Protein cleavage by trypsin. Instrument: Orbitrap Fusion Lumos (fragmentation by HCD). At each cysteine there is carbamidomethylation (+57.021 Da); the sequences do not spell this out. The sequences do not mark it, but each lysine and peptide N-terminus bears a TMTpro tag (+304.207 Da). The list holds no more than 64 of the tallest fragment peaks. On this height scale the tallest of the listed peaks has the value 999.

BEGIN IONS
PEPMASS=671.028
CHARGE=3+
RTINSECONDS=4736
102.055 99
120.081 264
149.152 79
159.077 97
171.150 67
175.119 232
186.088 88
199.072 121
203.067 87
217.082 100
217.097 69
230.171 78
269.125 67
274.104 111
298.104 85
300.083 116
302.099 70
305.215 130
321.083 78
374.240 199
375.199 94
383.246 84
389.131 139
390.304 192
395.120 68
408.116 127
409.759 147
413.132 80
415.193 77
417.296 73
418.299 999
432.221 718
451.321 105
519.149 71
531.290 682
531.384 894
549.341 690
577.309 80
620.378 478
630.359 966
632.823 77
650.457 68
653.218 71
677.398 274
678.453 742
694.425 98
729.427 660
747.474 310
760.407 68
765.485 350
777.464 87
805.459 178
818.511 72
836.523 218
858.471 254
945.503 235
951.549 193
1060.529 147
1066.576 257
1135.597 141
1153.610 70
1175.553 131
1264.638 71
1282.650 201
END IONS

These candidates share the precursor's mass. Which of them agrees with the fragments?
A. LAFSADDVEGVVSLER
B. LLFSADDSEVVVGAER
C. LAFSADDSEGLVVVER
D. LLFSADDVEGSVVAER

LLFSADDSEVVVGAER, labeled B.

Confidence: 0.99
Marked peaks: 175.119 is y1; 375.199 is y3; 432.221 is y4; 531.290 is y5; 630.359 is y6; 729.427 is y7; 858.471 is y8; 945.503 is y9; 1060.529 is y10; 1175.553 is y11; 418.299 is b1; 531.384 is b2; 678.453 is b3; 765.485 is b4; 836.523 is b5; 951.549 is b6; 1066.576 is b7; 1153.610 is b8; 1282.650 is b9; 415.193 is y4-NH3; 747.474 is b4-H2O; 818.511 is b5-H2O; 1135.597 is b8-H2O; 1264.638 is b9-H2O; 390.304 is a1; 650.457 is a3; 159.077 is int. SA; 199.072 is int. SE-H2O; 203.067 is int. DS; 217.082 is int. SE; 274.104 is int. SAD; 302.099 is int. ADD; 389.131 is int. SADD; 102.055 is E immonium; 120.081 is F immonium; 305.215 is whole tag